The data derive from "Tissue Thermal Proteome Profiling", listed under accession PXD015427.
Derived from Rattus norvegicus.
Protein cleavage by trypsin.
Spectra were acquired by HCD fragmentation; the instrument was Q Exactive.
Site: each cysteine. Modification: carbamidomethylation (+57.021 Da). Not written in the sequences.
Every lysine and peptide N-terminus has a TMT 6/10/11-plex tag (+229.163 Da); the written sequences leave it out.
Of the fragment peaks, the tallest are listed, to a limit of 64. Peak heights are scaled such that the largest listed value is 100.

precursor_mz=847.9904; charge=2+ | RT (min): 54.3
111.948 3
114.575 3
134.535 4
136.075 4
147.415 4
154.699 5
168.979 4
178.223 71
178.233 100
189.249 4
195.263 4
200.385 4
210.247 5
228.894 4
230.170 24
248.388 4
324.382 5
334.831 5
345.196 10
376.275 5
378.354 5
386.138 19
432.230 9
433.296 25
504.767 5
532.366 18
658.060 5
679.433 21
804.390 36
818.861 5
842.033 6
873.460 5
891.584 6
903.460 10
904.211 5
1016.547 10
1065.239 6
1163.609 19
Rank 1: N[Deamidated]SLGSDVLFVGK
Estimated confidence: 99%
Molecular formula: C71[13C]8H129N15[15N]2O23
Theoretical neutral mass: 1693.9656 Da
Precursor mass error: +0.4 ppm
Explained intensity: 40%
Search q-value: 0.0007
Precursor neutral mass: 1693.966 Da
Order not shown by the fragments: L3-D6
Ions assigned: {"cleaved tag": 230.170, "b1": 345.196, "y1": 376.275, "b2": 432.230, "y2": 433.296, "y3": 532.366, "y4": 679.433, "b6": 804.390, "y6": 891.584, "b7": 903.460, "b8": 1016.547, "b9": 1163.609}